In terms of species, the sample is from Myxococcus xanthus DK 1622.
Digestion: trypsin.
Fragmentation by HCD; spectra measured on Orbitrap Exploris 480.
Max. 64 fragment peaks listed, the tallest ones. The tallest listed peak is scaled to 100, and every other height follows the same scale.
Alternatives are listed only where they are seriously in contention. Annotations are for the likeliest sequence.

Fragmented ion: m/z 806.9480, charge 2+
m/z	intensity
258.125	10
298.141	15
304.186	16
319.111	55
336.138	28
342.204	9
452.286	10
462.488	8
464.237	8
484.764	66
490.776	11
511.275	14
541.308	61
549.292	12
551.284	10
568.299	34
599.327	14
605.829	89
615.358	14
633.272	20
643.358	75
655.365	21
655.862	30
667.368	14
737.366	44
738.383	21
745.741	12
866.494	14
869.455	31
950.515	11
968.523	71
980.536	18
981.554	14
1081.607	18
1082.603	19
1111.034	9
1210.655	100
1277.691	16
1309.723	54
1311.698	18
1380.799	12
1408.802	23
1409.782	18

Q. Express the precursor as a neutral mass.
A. It comes to 1611.881 Da, via (m/z − 1.00728) × 2.

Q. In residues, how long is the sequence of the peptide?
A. 14 residues in total.

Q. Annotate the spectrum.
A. 304.186 = y(3); 342.204 = EVL internal; 484.764 = b(8)++; 541.308 = b(9)++; 568.299 = PEVLE internal; 605.829 = b(10)++; 643.358 = b(5); 655.365 = b(11)++; 655.862 = b(11)++ isotope; 667.368 = PEVLEV internal; 869.455 = b(7); 950.515 = b(8)-H2O; 968.523 = b(8); 1081.607 = b(9); 1082.603 = b(9) isotope; 1210.655 = b(10); 1309.723 = b(11); 1380.799 = a(12); 1408.802 = b(12)

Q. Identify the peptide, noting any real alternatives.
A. LREMIPEVLEVVSV (high)

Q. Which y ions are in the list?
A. y3.